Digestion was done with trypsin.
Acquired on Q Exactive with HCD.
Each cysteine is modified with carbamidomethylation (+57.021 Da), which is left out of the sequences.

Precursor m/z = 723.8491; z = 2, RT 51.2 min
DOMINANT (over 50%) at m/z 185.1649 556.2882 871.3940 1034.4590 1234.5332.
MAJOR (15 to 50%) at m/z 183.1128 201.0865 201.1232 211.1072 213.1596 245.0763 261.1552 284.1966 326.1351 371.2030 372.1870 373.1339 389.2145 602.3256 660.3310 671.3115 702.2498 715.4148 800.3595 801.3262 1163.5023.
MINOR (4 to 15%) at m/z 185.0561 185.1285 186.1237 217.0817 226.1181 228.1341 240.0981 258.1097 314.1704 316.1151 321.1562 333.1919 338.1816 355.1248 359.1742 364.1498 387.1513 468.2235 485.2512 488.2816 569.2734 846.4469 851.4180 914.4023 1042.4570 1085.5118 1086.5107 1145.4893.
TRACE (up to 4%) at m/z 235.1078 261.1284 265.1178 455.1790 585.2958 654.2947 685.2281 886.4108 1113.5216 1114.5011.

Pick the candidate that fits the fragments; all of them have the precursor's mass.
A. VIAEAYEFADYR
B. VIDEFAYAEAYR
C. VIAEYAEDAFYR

C; VIAEYAEDAFYR. Matched fragment ions of the b and y series: 8 for A, 3 for B and 11 for C.

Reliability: 0.99
Peaks accounted for: y2 338.18, y3 485.25, y4 556.29, y5 671.31, y6 800.36, y7 871.39, y8 1034.46, y9 1163.50, y10 1234.53, b2 213.16, b3 284.20, y2-NH3 321.16, y3-NH3 468.22, y5-NH3 654.29, y9-H2O 1145.49, a2 185.16, int. IA 185.13, int. AE 201.09, int. ED-CO 217.08, int. YA 235.11, int. ED 245.08, int. IAE 314.17, int. AED 316.12, int. AEY 364.15, int. AEDA 387.15
Probably co-isolated: EVDEQMLNVQNK [z=2] - y2 261.16, y3 389.21, y4 488.28, y5 602.33, y7 846.45